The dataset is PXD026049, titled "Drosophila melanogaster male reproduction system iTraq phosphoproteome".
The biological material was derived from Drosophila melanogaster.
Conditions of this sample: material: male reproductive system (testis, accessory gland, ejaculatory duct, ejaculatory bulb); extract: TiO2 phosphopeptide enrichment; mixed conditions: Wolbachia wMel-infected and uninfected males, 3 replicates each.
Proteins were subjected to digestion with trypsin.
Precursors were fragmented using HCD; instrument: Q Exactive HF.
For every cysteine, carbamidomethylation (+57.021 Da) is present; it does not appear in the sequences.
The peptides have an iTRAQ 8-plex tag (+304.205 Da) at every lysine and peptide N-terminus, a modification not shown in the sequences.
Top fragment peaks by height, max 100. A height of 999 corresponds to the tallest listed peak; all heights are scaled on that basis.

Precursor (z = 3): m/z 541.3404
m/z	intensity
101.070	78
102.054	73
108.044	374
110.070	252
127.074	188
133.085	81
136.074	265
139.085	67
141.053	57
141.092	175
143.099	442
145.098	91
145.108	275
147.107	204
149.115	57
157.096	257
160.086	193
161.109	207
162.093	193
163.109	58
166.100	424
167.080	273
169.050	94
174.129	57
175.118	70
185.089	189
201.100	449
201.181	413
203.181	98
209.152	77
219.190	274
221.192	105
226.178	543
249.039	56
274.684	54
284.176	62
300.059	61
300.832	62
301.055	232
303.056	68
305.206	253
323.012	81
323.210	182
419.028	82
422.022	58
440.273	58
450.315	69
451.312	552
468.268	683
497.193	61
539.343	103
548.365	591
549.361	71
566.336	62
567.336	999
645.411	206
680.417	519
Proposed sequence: YVIIPSPPK [secure, 99%]
Molecular formula: C64[13C]14H128N16[15N]2O18; Intensity explained: 38%; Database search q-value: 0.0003
Fragment matches: y1 451.312 | y2 548.365 | y2 2+ 274.684 | y3 645.411 | y3 2+ 323.210 | b1 468.268 | b2 567.336 | b3 680.417 | a1 440.273 | a2 539.343 | Imm-Y 136.074 | intact tag 305.206